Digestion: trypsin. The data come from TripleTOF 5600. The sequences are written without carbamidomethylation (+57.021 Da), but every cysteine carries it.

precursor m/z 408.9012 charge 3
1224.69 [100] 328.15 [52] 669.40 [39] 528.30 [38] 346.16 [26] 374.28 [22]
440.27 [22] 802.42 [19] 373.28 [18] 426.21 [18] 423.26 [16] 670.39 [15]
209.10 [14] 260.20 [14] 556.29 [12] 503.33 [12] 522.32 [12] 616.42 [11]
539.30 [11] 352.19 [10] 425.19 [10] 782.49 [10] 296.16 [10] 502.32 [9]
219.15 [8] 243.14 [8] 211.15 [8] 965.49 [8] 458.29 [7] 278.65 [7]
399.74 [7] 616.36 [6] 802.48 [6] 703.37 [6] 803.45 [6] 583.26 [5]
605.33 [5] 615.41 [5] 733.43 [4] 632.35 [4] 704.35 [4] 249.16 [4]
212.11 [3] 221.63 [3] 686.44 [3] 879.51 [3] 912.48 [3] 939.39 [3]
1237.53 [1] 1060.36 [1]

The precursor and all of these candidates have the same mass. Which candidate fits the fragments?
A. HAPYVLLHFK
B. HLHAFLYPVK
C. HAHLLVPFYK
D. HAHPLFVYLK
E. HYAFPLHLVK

Answer: D, HAHPLFVYLK. Matched ions (b and y): 1 for A, 0 for B, 3 for C, 13 for D and 0 for E.

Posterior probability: 99%
Interpreted peaks: 209.10: b2, 260.20: y2, 278.65: b5²⁺, 328.15: b3-H2O, 346.16: b3, 352.19: b6²⁺, 423.26: y3, 440.27: y7²⁺, 522.32: y4, 528.30: a5, 556.29: b5, 669.40: y5, 703.37: b6, 733.43: int. PLFVYL, 782.49: y6, 965.49: b8, 1224.69: prec